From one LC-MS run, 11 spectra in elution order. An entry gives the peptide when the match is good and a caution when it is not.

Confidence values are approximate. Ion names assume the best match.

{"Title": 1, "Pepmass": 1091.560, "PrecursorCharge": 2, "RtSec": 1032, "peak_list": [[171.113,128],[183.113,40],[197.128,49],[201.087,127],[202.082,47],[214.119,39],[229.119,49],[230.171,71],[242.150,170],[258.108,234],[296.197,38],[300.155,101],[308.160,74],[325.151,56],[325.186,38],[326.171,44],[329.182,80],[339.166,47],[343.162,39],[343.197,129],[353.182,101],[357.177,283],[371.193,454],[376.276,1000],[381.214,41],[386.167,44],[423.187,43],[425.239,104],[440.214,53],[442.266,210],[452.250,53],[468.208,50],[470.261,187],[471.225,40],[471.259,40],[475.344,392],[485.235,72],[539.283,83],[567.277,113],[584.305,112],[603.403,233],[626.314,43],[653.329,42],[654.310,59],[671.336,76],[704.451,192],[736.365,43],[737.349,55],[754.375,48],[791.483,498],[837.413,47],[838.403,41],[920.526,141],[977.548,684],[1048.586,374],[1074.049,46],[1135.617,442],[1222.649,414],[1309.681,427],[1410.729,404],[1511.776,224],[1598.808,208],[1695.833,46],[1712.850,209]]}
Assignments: 376.276 (y1 +K[TMT6plex]); 475.344 (y2 +V); 603.403 (y3 +Q); 704.451 (y4 +T); 791.483 (y5 +S); 920.526 (y6 +E); 977.548 (y7 +G); 1048.586 (y8 +A); 1135.617 (y9 +S); 1222.649 (y10 +S); 1309.681 (y11 +S); 1410.729 (y12 +T); 1511.776 (y13 +T); 1598.808 (y14 +S); 1712.850 (y15 +N); 171.113 (b2 +LG); 242.150 (b3 +A); 371.193 (b4 +E); 470.261 (b5 +V); 584.305 (b6 +N); 671.336 (b7 +S); 1695.833 (y15-NH3); 353.182 (b4-H2O); 452.250 (b5-H2O); 567.277 (b6-NH3); 653.329 (b7-H2O); 654.310 (b7-NH3); 754.375 (b8-H2O); 343.197 (a4); 442.266 (a5); 201.087 (int. AE); 202.082 (int. NS); 214.119 (int. VN); 229.119 (int. EV); 258.108 (int. GAE); 300.155 (int. AEV); 325.151 (int. EVN-H2O); 329.182 (int. TQV); 343.162 (int. EVN); 357.177 (int. GAEV); 230.171 (cleaved tag)
Candidates:
1) LGAEVNSTTSSSAGESTQVK[TMT6plex] [99%]
Modified residues: a TMT 6/10/11-plex tag on K20
Source protein: Phosphoenolpyruvate synthase (DQK91_06945, A0A6P1ZK04)
Species: Oceanidesulfovibrio marinus
Precursor neutral mass: 2181.105 Da

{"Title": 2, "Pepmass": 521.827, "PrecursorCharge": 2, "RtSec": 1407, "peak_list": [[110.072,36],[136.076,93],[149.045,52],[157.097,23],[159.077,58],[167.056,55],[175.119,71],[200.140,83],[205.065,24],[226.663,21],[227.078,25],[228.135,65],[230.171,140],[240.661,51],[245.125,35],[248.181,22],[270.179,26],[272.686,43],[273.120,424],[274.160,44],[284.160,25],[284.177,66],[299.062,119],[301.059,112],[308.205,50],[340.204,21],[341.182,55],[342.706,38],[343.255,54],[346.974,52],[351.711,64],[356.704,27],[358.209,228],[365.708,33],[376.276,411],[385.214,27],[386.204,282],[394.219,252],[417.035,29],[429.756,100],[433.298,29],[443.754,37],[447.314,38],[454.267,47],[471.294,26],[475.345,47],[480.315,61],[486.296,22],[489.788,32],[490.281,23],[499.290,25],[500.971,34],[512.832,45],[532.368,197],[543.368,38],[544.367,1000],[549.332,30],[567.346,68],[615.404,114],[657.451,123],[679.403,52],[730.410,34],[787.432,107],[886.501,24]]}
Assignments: 376.276 (y1 +K[TMT6plex]); 447.314 (y2 +A); 544.367 (y3 +P); 657.451 (y4 +I); 159.077 (b2 +SA); 273.120 (b3 +N); 386.204 (b4 +I); 499.290 (b5 +I); 245.125 (a3); 358.209 (a4); 471.294 (a5); 200.140 (int. NI-CO); 228.135 (int. NI); 230.171 (cleaved tag)
Candidates:
1) SANIIPAK[TMT6plex] [99%]
Modified residues: a TMT 6/10/11-plex tag on K8
Source protein: Beta sliding clamp (DQK91_03980, A0A6P1ZNG6)
Species: Oceanidesulfovibrio marinus
Precursor neutral mass: 1041.639 Da

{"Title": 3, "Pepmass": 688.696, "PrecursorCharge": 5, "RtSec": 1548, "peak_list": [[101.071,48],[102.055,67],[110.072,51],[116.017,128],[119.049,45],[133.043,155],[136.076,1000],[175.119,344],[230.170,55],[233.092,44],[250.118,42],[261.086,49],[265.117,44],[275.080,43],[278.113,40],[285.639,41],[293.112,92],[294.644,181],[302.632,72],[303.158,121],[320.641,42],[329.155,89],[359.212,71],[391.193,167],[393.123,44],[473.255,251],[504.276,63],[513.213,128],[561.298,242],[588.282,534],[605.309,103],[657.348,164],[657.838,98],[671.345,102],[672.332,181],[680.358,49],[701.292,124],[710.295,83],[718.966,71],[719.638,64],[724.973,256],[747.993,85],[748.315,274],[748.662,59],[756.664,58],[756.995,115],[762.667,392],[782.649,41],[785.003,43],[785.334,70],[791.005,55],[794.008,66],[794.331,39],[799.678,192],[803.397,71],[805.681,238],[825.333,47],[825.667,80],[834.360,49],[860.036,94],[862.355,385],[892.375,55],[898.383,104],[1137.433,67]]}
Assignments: 175.119 (y1 +R); 391.193 (y3 +SE); 504.276 (y4 +L); 561.298 (y5 +G); 803.397 (y7 +NQ); 710.295 (y12++); 701.292 (y18+++); 724.973 (y19+++ +A); 762.667 (y20+++ +L); 805.681 (y21+++ +E); 860.036 (y22+++ +Y); 359.212 (b1 +[TMT6plex]-E); 473.255 (b2 +N); 588.282 (b3 +D); 748.315 (b4 +C[Carbamidomethyl]); 862.355 (b5 +N); 671.345 (y6-H2O); 672.332 (y6-NH3); 1137.433 (b7-NH3); 834.360 (a5); 250.118 (int. NY-CO); 265.117 (int. YE-CO); 275.080 (int. C[Carbamidomethyl]N); 278.113 (int. NY); 293.112 (int. YE); 101.071 (imm. Q); 102.055 (imm. E); 110.072 (imm. H); 133.043 (imm. C(cam)); 136.076 (imm. Y); 230.170 (cleaved tag)
Candidates:
1) [TMT6plex]-ENDC[Carbamidomethyl]NYELAGHTC[Carbamidomethyl]NIGTEQYNQGLSER + a calcium ion in place of two protons (+37.947 Da) (site open) [90%]
Source protein: OmpA-like domain-containing protein (DQK91_12675, A0A6P1ZG84)
Species: Oceanidesulfovibrio marinus
Precursor neutral mass: 3438.444 Da

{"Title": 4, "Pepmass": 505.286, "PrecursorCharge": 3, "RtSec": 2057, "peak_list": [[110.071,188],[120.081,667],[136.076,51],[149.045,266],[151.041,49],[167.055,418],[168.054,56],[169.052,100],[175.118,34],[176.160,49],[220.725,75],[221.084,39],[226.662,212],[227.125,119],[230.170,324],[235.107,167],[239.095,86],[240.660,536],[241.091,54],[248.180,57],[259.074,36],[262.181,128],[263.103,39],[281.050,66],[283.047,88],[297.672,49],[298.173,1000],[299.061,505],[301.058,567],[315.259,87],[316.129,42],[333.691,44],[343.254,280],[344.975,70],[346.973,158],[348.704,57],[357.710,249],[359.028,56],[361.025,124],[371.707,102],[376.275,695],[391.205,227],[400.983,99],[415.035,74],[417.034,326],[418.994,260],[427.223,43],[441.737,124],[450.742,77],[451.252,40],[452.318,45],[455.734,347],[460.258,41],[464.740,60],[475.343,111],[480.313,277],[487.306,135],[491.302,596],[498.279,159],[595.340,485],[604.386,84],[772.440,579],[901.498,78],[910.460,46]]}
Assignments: 376.275 (y1 +K[TMT6plex]); 491.302 (y2 +D); 604.386 (y3 +I); 772.440 (y5 +E[Dehydrated]G); 460.258 (y6++ +F); 391.205 (y8+++ +HD); 343.254 (b1 +[TMT6plex]-I); 480.313 (b2 +H); 240.660 (b2++); 595.340 (b3 +D); 298.173 (b3++); 371.707 (b4++ +F); 427.223 (b5++ +E[Dehydrated]); 910.460 (b6 +G); 455.734 (b6++); 901.498 (y6-H2O); 451.252 (y6-H2O++); 315.259 (a1); 452.318 (a2); 235.107 (int. DF-CO); 263.103 (int. DF); 316.129 (int. FE[Dehydrated]G); 110.071 (imm. H); 120.081 (imm. F); 230.170 (cleaved tag)
Candidates:
1) [TMT6plex]-IHDFE[Dehydrated]GIDK[TMT6plex] [90%]
Modified residues: a TMT 6/10/11-plex tag on the N-terminus, dehydration on E5 and a TMT 6/10/11-plex tag on K9
Source protein: Iron-containing alcohol dehydrogenase (DQK91_21595, A0A6P1Z9T4)
Species: Oceanidesulfovibrio marinus
Precursor neutral mass: 1512.836 Da

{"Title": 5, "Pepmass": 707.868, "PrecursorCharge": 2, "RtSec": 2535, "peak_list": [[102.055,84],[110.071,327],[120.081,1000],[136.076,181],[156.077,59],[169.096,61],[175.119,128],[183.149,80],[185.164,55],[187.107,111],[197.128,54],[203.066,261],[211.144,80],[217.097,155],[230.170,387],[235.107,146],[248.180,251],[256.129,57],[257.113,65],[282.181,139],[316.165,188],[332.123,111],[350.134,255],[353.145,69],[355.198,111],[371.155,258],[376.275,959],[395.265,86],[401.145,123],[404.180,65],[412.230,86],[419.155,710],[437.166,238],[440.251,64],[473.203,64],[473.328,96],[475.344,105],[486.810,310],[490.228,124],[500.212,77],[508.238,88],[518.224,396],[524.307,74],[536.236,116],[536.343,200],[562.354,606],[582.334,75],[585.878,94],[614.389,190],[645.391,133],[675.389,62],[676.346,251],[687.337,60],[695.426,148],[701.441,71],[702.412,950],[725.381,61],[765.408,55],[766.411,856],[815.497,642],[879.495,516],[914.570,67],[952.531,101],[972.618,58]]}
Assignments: 376.275 (y1 +K[TMT6plex]); 562.354 (y2 +W); 766.411 (y4 +GM[Oxidation]); 879.495 (y5 +I); 440.251 (y5++); 203.066 (b2 +SD); 350.134 (b3 +F); 437.166 (b4 +S); 536.236 (b5 +V); 645.391 (y3-CH4SO); 702.412 (y4-CH4SO); 815.497 (y5-CH4SO); 914.570 (y6-CH4SO); 332.123 (b3-H2O); 419.155 (b4-H2O); 518.224 (b5-H2O); 508.238 (a5); 169.096 (int. SV-H2O); 187.107 (int. SV); 217.097 (int. FS-H2O); 235.107 (int. FS); 120.081 (imm. F); 230.170 (cleaved tag)
Candidates:
1) SDFSVIGM[Oxidation]WK[TMT6plex] [99%]
Modified residues: oxidation on M8 and a TMT 6/10/11-plex tag on K10
Source protein: Dissimilatory-type sulfite reductase subunit alpha (dsrA, A0A6P1ZMT0)
Species: Oceanidesulfovibrio marinus
Precursor neutral mass: 1413.721 Da

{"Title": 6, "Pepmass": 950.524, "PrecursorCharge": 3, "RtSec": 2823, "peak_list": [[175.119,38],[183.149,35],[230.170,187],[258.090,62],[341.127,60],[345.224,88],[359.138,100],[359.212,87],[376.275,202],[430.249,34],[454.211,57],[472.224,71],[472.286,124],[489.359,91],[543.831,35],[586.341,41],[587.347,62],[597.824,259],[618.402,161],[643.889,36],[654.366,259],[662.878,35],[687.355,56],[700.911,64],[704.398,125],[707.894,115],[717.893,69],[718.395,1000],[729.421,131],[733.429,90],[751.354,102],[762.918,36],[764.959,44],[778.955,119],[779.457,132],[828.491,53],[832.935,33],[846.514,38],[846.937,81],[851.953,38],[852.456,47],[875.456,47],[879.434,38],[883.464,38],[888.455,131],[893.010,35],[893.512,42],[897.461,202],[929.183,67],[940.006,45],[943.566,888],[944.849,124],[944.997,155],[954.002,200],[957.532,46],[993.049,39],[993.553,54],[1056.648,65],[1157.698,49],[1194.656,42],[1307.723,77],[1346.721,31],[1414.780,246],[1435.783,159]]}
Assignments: 175.119 (y1 +R); 751.354 (y6); 543.831 (b6++); 587.347 (b7++ +S); 643.889 (b8++ +L); 700.911 (b9++ +N); 729.421 (b10++ +G); 778.955 (b11++ +V); 828.491 (b12++ +V); 893.010 (b13++ +E); 957.532 (b14++ +E); 993.049 (b15++ +A); 687.355 (y6-CH4SO); 230.170 (cleaved tag); 779.457 (b11++ isotope); 893.512 (b13++ isotope); 993.553 (b15++ isotope)
Candidates:
1) [TMT6plex]-AK[TMT6plex]EEGISLNGVVEEALPNAM[Oxidation]FR isolated at M+1 [85%]
Modified residues: a TMT 6/10/11-plex tag on the N-terminus, a TMT 6/10/11-plex tag on K2 and oxidation on M20
Source protein: Translation initiation factor IF-1 (infA, A0A6P1ZG19)
Species: Oceanidesulfovibrio marinus
Precursor neutral mass: 2848.550 Da (M+1 peak)

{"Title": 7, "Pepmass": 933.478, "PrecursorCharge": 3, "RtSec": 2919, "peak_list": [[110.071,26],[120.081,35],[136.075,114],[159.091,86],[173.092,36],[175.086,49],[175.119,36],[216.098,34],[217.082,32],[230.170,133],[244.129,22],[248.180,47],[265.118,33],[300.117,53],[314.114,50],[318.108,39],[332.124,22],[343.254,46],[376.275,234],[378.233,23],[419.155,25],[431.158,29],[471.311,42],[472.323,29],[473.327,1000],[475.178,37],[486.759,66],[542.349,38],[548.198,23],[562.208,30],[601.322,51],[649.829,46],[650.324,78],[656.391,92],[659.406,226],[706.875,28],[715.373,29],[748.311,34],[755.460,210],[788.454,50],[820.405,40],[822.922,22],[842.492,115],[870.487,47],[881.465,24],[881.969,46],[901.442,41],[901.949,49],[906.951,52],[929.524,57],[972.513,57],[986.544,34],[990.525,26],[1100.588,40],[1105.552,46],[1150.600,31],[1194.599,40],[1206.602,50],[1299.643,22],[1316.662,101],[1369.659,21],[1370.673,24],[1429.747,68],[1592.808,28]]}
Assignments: 376.275 (y1 +K[TMT6plex]); 473.327 (y2 +P); 659.406 (y3 +W); 788.454 (y4 +E); 990.525 (y5 +W[Oxidation]); 1105.552 (y6 +D); 1206.602 (y7 +T); 1369.659 (y8 +Y); 343.254 (b1 +[TMT6plex]-L); 471.311 (b2 +Q); 542.349 (b3 +A); 656.391 (b4 +N); 755.460 (b5 +V); 842.492 (b6 +S); 929.524 (b7 +S); 986.544 (b8 +G); 1100.588 (b9 +N); 1316.662 (b11 +TD); 1429.747 (b12 +L); 1592.808 (b13 +Y); 972.513 (y5-H2O); 486.759 (y5-H2O++); 1299.643 (b11-NH3); 216.098 (int. NT); 217.082 (int. TD); 265.118 (int. YT); 314.114 (int. W[Oxidation]E-H2O); 318.108 (int. DW[Oxidation]); 332.124 (int. W[Oxidation]E); 419.155 (int. TDW[Oxidation]); 548.198 (int. TDW[Oxidation]E); 136.075 (imm. Y); 159.091 (imm. W); 230.170 (cleaved tag); 1370.673 (y8 isotope)
Candidates:
1) [TMT6plex]-LQANVSSGNTDLYTDW[Oxidation]EWPK[TMT6plex] [75%]
Precursor neutral mass: 2797.412 Da

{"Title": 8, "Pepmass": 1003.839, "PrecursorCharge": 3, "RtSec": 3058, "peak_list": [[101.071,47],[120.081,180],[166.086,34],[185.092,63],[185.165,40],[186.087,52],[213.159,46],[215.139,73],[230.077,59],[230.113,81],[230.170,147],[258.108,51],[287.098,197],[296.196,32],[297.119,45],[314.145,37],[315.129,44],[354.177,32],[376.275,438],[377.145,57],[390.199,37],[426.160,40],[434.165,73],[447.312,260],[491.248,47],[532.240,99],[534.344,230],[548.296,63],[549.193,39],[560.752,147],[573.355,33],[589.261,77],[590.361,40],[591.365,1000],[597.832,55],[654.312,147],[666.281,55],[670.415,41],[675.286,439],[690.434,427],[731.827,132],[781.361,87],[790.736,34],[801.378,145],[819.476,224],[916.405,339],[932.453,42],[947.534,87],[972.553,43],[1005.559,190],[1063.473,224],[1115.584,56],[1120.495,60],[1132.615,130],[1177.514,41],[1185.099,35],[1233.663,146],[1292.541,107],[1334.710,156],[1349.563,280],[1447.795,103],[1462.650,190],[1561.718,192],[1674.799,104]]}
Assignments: 376.275 (y1 +K[TMT6plex]); 447.312 (y2 +A); 534.344 (y3 +S); 591.365 (y4 +G); 690.434 (y5 +V); 819.476 (y6 +E); 947.534 (y7 +Q); 1132.615 (y9 +QG); 1233.663 (y10 +T); 1334.710 (y11 +T); 1447.795 (y12 +L); 390.199 (b1 +[TMT6plex]-C[Carbamidomethyl]); 491.248 (b2 +T); 654.312 (b3 +Y); 801.378 (b4 +F); 916.405 (b5 +D); 1063.473 (b6 +F); 1120.495 (b7 +G); 1177.514 (b8 +G); 1292.541 (b9 +D); 1349.563 (b10 +G); 1462.650 (b11 +L); 1561.718 (b12 +V); 1674.799 (b13 +L); 573.355 (y4-H2O); 1115.584 (y9-NH3); 185.165 (int. LV-CO); 186.087 (int. QG); 213.159 (int. LV); 215.139 (int. LT); 230.077 (int. GGD); 230.113 (int. TQ); 258.108 (int. QE); 287.098 (int. GGDG); 297.119 (int. GQE-H2O); 314.145 (int. QGQ); 315.129 (int. GQE); 377.145 (int. DFGG); 101.071 (imm. Q); 120.081 (imm. F); 230.170 (cleaved tag)
Candidates:
1) [TMT6plex]-C[Carbamidomethyl]TYFDFGGDGLVLTTQGQEVGSAK[TMT6plex] isolated at M+1 [99%]
Modified residues: a TMT 6/10/11-plex tag on the N-terminus, carbamidomethylation on C1 and a TMT 6/10/11-plex tag on K24
Source protein: Beta sliding clamp (DQK91_03980, A0A6P1ZNG6)
Species: Oceanidesulfovibrio marinus
Precursor neutral mass: 3008.495 Da (M+1 peak)

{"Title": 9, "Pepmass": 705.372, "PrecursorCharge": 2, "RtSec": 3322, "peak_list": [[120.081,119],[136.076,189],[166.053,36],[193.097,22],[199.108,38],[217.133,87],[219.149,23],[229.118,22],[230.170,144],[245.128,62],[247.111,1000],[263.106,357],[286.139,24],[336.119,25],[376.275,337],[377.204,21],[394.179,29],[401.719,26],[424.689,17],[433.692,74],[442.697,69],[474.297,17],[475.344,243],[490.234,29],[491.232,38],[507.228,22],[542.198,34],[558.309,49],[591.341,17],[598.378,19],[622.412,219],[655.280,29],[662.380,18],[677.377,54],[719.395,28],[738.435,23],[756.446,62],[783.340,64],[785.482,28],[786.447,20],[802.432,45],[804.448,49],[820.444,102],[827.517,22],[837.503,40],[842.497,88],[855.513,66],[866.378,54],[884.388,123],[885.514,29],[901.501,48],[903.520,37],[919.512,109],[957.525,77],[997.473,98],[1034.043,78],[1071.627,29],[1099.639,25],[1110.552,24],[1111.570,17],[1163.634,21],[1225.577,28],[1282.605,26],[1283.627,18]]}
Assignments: 247.111 (y2 +PM); 394.179 (y3 +F); 491.232 (y4 +P); 377.204 (b1 +[TMT6plex]-M[Oxidation]); 591.341 (b3 +IT); 662.380 (b4 +A); 719.395 (b5 +G); 820.444 (b6 +T); 919.512 (b7 +V); 1163.634 (b9 +PF); 598.378 (b4-CH4SO); 756.446 (b6-CH4SO); 802.432 (b6-H2O); 855.513 (b7-CH4SO); 901.501 (b7-H2O); 1099.639 (b9-CH4SO); 120.081 (imm. F); 230.170 (cleaved tag)
Candidates:
1) [TMT6plex]-M[Oxidation]ITAGTVPFPM [99%]
Modified residues: a TMT 6/10/11-plex tag on the N-terminus and oxidation on M1
Source protein: Alkyl hydroperoxide reductase C (DQK91_16965, A0A6P1ZCI2)
Species: Oceanidesulfovibrio marinus
Precursor neutral mass: 1408.729 Da

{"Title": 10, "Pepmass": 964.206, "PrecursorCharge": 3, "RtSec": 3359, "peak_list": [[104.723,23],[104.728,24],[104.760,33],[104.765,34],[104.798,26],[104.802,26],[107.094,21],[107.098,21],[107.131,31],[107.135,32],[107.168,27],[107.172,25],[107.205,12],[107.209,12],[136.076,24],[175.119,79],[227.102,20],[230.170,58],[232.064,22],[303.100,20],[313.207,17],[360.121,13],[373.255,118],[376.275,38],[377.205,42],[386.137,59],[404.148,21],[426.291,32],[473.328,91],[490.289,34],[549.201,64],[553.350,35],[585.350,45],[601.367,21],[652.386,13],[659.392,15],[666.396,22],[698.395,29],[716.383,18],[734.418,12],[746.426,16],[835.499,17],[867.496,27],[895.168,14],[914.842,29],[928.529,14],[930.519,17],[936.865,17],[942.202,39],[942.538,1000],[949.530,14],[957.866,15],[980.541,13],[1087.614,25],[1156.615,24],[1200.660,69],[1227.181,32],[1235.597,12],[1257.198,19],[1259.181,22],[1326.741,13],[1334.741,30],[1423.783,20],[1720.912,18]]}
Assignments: 175.119 (y1 +R); 373.255 (y3 +VV); 601.367 (y5 +LD); 930.519 (y8 +LSE); 1156.615 (y10 +PE); 1326.741 (y12 +GL); 1423.783 (y13 +P); 1720.912 (y16 +PEA); 1087.614 (y20++); 1200.660 (y22++ +PE); 1257.198 (y23++ +L); 377.205 (b1 +[TMT6plex]-M[Oxidation]); 490.289 (b2 +L); 716.383 (b4 +PE); 585.350 (b8++); 698.395 (b10++ +PE); 867.496 (b14++); 980.541 (b16++ +PE); 1259.181 (b21++); 426.291 (b2-CH4SO); 652.386 (b4-CH4SO); 942.538 (prec-CH4SO+++); 957.866 (prec-H2O+++); 230.170 (cleaved tag)
Candidates:
1) [TMT6plex]-M[Oxidation]LPEALLRPEAPGLPELSELDVVR isolated at M+1 [99%]
Modified residues: a TMT 6/10/11-plex tag on the N-terminus and oxidation on M1
Precursor neutral mass: 2889.596 Da (M+1 peak)

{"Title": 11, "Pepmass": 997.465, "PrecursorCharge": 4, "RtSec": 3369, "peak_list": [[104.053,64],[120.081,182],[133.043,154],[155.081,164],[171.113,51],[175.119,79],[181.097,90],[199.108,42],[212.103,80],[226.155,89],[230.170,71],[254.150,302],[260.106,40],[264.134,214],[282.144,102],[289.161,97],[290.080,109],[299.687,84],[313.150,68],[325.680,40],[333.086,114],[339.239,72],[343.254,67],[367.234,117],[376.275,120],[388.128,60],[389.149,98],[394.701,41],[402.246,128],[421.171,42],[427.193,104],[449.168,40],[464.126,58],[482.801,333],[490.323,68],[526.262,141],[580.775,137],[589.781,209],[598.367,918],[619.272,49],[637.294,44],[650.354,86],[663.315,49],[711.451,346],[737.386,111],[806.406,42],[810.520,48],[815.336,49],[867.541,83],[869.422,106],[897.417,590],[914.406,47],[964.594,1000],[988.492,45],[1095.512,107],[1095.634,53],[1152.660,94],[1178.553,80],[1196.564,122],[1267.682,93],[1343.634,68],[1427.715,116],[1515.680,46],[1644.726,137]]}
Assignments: 175.119 (y1 +R); 289.161 (y2 +N); 402.246 (y3 +L); 598.367 (y5 +PV); 299.687 (y5++); 711.451 (y6 +L); 810.520 (y7 +V); 867.541 (y8 +G); 964.594 (y9 +P); 482.801 (y9++); 1095.634 (y10 +M); 1152.660 (y11 +G); 1267.682 (y12 +N[Deamidated]); 1427.715 (y13 +C[Carbamidomethyl]); 343.254 (b1 +[TMT6plex]-L); 490.323 (b2 +F); 650.354 (b3 +C[Carbamidomethyl]); 737.386 (b4 +S); 897.417 (b5 +C[Carbamidomethyl]); 1095.512 (b7 +PT); 1196.564 (b8 +T); 1343.634 (b9 +F); 1515.680 (b11 +GD); 1644.726 (b12 +E); 1178.553 (b8-H2O); 869.422 (a5); 155.081 (int. PG); 171.113 (int. PT-CO); 181.097 (int. PT-H2O); 199.108 (int. PT); 212.103 (int. PN); 254.150 (int. PGV); 260.106 (int. VC[Carbamidomethyl]); 290.080 (int. C[Carbamidomethyl]E); 313.150 (int. PNT); 333.086 (int. C[Carbamidomethyl]N[Deamidated]G); 367.234 (int. PGVL); 389.149 (int. VC[Carbamidomethyl]E); 421.171 (int. TFGD); 427.193 (int. PNTN); 449.168 (int. FGDE); 464.126 (int. C[Carbamidomethyl]N[Deamidated]GM); 526.262 (int. PNTNV); 619.272 (int. PTTFGD); 104.053 (imm. M); 120.081 (imm. F); 133.043 (imm. C(cam)); 230.170 (cleaved tag)
Candidates:
1) [TMT6plex]-LFC[Carbamidomethyl]SC[Carbamidomethyl]PTTFGDEPNTNVC[Carbamidomethyl]EVC[Carbamidomethyl]N[Deamidated]GMPGVLPVLNR isolated at M+2 [90%]
Modified residues: a TMT 6/10/11-plex tag on the N-terminus, carbamidomethylation on C3, carbamidomethylation on C5, carbamidomethylation on C18, carbamidomethylation on C21 and deamidation on N22
Source protein: Aspartyl/glutamyl-tRNA(Asn/Gln) amidotransferase subunit B (gatB, A0A6P1ZJX9)
Species: Oceanidesulfovibrio marinus
Precursor neutral mass: 3985.831 Da (M+2 peak)

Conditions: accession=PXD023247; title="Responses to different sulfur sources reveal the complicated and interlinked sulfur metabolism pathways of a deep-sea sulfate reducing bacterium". Sample origin: Oceanidesulfovibrio marinus. Conditions of this sample: run type: fraction series; strain: CS1; material: cells. Protein cleavage by trypsin. Acquisition details: instrument Q Exactive Plus, fragmentation HCD.